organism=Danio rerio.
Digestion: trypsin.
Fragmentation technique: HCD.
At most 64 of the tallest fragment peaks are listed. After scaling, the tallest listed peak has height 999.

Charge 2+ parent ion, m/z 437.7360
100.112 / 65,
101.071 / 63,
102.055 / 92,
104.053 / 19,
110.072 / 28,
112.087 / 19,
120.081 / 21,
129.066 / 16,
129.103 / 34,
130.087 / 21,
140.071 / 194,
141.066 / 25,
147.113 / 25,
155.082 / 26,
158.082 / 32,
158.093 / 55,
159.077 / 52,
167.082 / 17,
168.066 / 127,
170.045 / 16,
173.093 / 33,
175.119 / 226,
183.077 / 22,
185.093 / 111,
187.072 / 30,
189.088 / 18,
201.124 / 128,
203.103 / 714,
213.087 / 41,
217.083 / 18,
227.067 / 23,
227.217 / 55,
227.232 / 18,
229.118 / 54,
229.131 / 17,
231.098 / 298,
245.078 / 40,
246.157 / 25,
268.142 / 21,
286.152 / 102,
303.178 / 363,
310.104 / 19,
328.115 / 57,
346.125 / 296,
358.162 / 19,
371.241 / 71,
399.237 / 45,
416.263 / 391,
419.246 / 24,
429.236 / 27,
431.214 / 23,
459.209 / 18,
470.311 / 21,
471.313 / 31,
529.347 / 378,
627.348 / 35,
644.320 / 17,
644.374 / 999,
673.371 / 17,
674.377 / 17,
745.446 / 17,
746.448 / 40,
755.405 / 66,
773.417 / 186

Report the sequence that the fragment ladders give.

Precursor record: m/z 437.7360 | charge 2+ | neutral mass 873.457 Da.

y fragments, read from the C-terminus, starting with one water and one proton (19.018):
y1 175.119: +156.101 = R
y2 246.157: +71.038 = A
y3 303.178: +57.021 = G
y4 416.263: +113.085 = L/I
y5 529.347: +113.084 = L/I
y6 644.374: +115.027 = D
y7 773.417: +129.043 = E
MH+ exceeds the last y ion by 101.05, corresponding to T

Here is the b series, read from the N-terminus and starting from a proton (1.007):
b2 231.098: +230.091 = a gap (could be E + T, or M + V, in either order)
b3 346.125: +115.027 = D
b4 459.209: +113.084 = L/I

TEDLIGAR matches; calculated mass 873.456 Da. The steps do not tell L from I, so the letters chosen there are not shown by the ladders.

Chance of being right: 0.99
Fragment annotation: 101.071 (GA-CO internal), 102.055 (Imm-E), 112.087 (Imm-R-NH3), 129.066 (GA internal), 158.093 (y1-NH3), 175.119 (y1), 201.124 (DL-CO internal), 203.103 (a2), 213.087 (b2-H2O), 217.083 (ED-CO internal), 227.067 (ED-H2O internal), 229.118 (DL internal), 229.131 (y2-NH3), 231.098 (b2), 245.078 (ED internal), 246.157 (y2), 286.152 (y3-NH3), 303.178 (y3), 328.115 (b3-H2O), 346.125 (b3), 358.162 (EDL internal), 399.237 (y4-NH3), 416.263 (y4), 431.214 (a4), 459.209 (b4), 529.347 (y5), 627.348 (y6-NH3), 644.374 (y6), 755.405 (y7-H2O), 773.417 (y7)